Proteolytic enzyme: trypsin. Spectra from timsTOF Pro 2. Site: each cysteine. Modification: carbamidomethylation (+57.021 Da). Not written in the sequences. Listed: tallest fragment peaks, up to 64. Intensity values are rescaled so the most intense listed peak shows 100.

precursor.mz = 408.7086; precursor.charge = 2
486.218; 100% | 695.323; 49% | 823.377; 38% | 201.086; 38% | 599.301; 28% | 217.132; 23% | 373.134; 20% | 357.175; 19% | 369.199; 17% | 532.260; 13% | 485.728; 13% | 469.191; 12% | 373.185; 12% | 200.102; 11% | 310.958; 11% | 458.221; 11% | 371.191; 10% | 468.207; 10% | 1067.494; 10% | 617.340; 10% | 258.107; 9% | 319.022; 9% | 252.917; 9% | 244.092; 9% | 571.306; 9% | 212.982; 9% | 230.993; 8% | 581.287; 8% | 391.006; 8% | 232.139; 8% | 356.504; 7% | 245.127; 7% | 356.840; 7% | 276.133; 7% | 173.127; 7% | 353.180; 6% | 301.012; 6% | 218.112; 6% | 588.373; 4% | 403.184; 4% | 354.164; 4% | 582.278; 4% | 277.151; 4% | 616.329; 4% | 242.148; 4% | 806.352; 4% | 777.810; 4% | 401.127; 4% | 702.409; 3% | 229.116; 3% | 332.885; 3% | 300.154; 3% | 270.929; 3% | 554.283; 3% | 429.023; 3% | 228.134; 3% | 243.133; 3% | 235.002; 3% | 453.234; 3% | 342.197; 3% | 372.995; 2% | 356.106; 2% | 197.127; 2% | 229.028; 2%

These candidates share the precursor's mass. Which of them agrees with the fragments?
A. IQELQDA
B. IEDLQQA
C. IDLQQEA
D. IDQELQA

D.

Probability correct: 0.85
Matched peaks: 218.11 y2 +QA, 229.12 b2 +ID, 357.18 b3 +Q, 486.22 b4 +E, 599.30 b5 +L, 200.10 y2-H2O, 201.09 y2-NH3, 468.21 b4-H2O, 469.19 b4-NH3, 581.29 b5-H2O, 582.28 b5-NH3, 458.22 a4, 571.31 a5, 353.18 internal QEL-H2O, 371.19 internal QEL, 373.13 internal DQE